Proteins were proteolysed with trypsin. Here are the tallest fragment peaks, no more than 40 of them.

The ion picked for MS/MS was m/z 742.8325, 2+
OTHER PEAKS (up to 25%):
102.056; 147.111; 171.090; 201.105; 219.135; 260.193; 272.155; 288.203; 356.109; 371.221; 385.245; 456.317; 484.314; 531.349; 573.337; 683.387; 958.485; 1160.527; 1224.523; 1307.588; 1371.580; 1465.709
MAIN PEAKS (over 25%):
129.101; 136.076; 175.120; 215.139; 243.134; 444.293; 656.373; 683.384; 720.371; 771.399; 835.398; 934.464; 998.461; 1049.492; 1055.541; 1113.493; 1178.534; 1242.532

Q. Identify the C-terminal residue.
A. Arginine (R)

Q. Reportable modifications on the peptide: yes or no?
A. Affirmative: oxidation on M7.

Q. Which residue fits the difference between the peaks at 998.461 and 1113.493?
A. Subtraction gives 115.032, which matches the residue mass of aspartate (D) (115.027).

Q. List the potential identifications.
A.
- LEEDYDM[+15.9949]EGVLR (99%)

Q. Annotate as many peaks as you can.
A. 102.06 = imm(E); 136.08 = imm(Y); 175.12 = y1; 215.14 = a2; 243.13 = b2; 288.20 = y2; 444.29 = y4; 573.34 = y5; 656.37 = y6-CH4SO; 720.37 = y6; 771.40 = y7-CH4SO; 835.40 = y7; 934.46 = y8-CH4SO; 998.46 = y8; 1049.49 = y9-CH4SO; 1113.49 = y9; 1178.53 = y10-CH4SO; 1224.52 = y10-H2O; 1242.53 = y10; 1371.58 = y11

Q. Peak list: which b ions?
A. b2.

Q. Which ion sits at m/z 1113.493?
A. For m/z 1113.493, the assignment is y9: the last 9 residues (DYDMEGVLR), charge 1+.